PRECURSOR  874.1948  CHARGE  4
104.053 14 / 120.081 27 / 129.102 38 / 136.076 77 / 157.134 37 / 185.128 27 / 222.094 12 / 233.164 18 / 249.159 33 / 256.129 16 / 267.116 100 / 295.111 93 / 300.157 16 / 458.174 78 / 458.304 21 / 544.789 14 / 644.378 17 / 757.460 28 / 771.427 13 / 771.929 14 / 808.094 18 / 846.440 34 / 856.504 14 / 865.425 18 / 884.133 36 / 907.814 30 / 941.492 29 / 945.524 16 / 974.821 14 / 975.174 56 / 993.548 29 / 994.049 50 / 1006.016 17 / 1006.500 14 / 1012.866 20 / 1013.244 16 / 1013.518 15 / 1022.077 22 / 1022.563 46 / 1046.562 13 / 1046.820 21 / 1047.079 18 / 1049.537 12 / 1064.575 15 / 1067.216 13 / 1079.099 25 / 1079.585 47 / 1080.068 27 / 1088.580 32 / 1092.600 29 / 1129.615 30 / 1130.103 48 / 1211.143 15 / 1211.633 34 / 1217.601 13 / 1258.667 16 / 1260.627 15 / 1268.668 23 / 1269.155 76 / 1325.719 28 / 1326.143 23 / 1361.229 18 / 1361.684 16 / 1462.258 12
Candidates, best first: no peptide assigned
Measured neutral mass: 3492.750 Da

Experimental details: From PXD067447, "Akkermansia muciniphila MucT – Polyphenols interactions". The biological material was derived from Akkermansia muciniphila ATCC BAA-835. Sample conditions: strain: MucT (ATCC BAA-835); material: cells; medium: basal medium; treatment: vehicle control; time: 21 h. Digested with trypsin. Run on Orbitrap Exploris 480, fragmented with HCD.